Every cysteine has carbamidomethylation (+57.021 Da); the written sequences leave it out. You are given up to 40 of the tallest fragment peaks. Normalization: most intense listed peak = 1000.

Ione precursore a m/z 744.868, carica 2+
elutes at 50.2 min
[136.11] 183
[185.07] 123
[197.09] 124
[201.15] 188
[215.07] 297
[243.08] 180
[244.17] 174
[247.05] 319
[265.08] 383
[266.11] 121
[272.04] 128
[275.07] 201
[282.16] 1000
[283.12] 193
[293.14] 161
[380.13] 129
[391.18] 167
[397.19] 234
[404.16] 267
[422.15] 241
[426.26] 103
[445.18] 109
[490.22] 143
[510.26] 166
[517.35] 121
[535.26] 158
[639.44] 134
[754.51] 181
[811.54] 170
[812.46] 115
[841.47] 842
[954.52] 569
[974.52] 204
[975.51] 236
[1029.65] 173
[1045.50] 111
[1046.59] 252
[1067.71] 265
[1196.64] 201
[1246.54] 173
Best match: EYELLSDELNQK(+8) (99%)
Modified residues: a heavy SILAC label on K12
Calculated monoisotopic mass: 1487.7235 Da
Matched intensity: 48%
Bonds covered: 8 of 11
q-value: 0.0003
From protein: Kinesin-1 heavy chain (KIF5B, P33176)
Location: 515-526
Organism: Homo sapiens
Residues whose order the peaks leave open: E1-Y2, N10-K12
Ions assigned:
[136.11] 183 = imm(Y)
[185.07] 123 = ?
[197.09] 124 = ?
[201.15] 188 = ?
[215.07] 297 = ?
[243.08] 180 = ?
[244.17] 174 = ?
[247.05] 319 = ?
[265.08] 383 = a2
[266.11] 121 = ?
[272.04] 128 = ?
[275.07] 201 = b2-H2O
[282.16] 1000 = ?
[283.12] 193 = ?
[293.14] 161 = b2
[380.13] 129 = y3-NH3
[391.18] 167 = ?
[397.19] 234 = y3
[404.16] 267 = b3-H2O
[422.15] 241 = b3
[426.26] 103 = ?
[445.18] 109 = ?
[490.22] 143 = ?
[510.26] 166 = y4
[517.35] 121 = b4-H2O
[535.26] 158 = b4
[639.44] 134 = y5
[754.51] 181 = y6
[811.54] 170 = ?
[812.46] 115 = ?
[841.47] 842 = y7
[954.52] 569 = y8
[974.52] 204 = ?
[975.51] 236 = ?
[1029.65] 173 = ?
[1045.50] 111 = ?
[1046.59] 252 = ?
[1067.71] 265 = y9
[1196.64] 201 = y10
[1246.54] 173 = ?

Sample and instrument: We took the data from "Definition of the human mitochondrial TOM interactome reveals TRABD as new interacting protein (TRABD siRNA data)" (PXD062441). Sample from Homo sapiens. The study maps the human mitochondrial TOM complex interactome and identifies TRABD as a new interactor. In this dataset, HEK293 cells were treated with TRABD siRNA or non-targeting siRNA, SILAC labelled, and lysates were mixed to measure the effect of TRABD knockdown on the cellular proteome, in four biological replicates with a label switch. The sample: strain: HEK293 Flp-In T-REx; material: whole cell lysate; medium: SILAC DMEM high glucose with 10% dialyzed FBS; time: 72 h after siRNA transfection; silac mix: TRABD siRNA versus non-targeting siRNA. The digest was prepared with trypsin. Which instrument and fragmentation? Orbitrap Ascend and HCD. Fragments were measured at unit resolution, so match them within 0.5 m/z.